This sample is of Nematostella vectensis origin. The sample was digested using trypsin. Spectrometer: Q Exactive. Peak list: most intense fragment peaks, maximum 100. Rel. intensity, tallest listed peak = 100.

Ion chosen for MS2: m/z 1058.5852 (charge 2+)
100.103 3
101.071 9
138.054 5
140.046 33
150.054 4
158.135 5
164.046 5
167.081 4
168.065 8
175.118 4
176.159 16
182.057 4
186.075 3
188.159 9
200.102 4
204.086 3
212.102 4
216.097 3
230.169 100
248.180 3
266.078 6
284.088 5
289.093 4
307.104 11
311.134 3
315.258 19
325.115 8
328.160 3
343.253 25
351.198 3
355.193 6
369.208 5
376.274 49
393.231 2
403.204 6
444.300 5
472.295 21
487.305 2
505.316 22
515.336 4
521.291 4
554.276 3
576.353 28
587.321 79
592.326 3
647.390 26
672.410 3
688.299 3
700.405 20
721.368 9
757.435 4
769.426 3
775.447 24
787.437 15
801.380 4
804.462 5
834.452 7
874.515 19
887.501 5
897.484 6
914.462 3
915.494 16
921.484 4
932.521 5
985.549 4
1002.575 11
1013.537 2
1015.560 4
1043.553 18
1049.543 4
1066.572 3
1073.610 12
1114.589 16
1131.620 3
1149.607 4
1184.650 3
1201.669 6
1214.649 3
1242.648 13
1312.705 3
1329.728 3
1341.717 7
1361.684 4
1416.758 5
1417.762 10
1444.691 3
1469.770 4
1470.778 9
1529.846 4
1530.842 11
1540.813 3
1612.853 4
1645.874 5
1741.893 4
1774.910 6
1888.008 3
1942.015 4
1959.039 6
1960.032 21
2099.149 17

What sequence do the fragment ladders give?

For the precursor at m/z 1058.5852 in charge state 2+, the neutral mass is 2115.156 Da.

y ions in order from the C-terminus, measured from water plus a proton (19.018):
y1 376.274: +357.256 = K(+229.16)
y2 505.316: +129.042 = E
y3 576.353: +71.037 = A
y4 647.390: +71.037 = A
y5 775.447: +128.057 = Q
y6 874.515: +99.068 = V
y7 1002.575: +128.060 = Q
y8 1073.610: +71.035 = A
y9 1201.669: +128.059 = Q
y10 1329.728: +128.059 = Q
y11 1416.758: +87.030 = S
y12 1529.846: +113.088 = L/I
From the end of the y ladder to the whole peptide (MH+): 586.32 = an unresolved gap

b ladder, starting at 1.007 for a proton, read from the N-terminus:
b1 343.253: +342.246 = L/I with the terminal +229.16
b2 472.295: +129.042 = E
b3 587.321: +115.026 = D
b4 700.405: +113.084 = L/I
b5 787.437: +87.032 = S
b6 915.494: +128.057 = Q
b7 1043.553: +128.059 = Q
b8 1114.589: +71.036 = A
b9 1242.648: +128.059 = Q
b10 1341.717: +99.069 = V
b11 1469.770: +128.053 = Q
b12 1540.813: +71.043 = A
Whole peptide (MH+, less water) minus the last b ion: 557.34 = an unresolved gap

So the match is [+229.1629]-IEDLSQQAQVQAAEK[+229.1629], and its mass works out to 2115.158 Da. Note that the steps do not separate L from I.

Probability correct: 99%
Assignments: 101.071 imm. Q, 200.102 int QA, 216.097 int SQ, 230.169 whole tag, 315.258 a1, 328.160 int QQA, 343.253 b1, 376.274 y1, 444.300 a2, 472.295 b2, 487.305 y2-H2O, 505.316 y2, 576.353 y3, 587.321 b3, 647.390 y4, 672.410 a4, 700.405 b4, 757.435 y5-H2O, 769.426 b5-H2O, 775.447 y5, 787.437 b5, 874.515 y6, 887.501 a6, 897.484 b6-H2O, 915.494 b6, 985.549 y7-NH3, 1002.575 y7, 1015.560 a7, 1043.553 b7, 1073.610 y8, 1114.589 b8, 1184.650 y9-NH3, 1201.669 y9, 1214.649 a9, 1242.648 b9, 1312.705 y10-NH3, 1329.728 y10, 1341.717 b10, 1416.758 y11, 1469.770 b11, 1529.846 y12, 1540.813 b12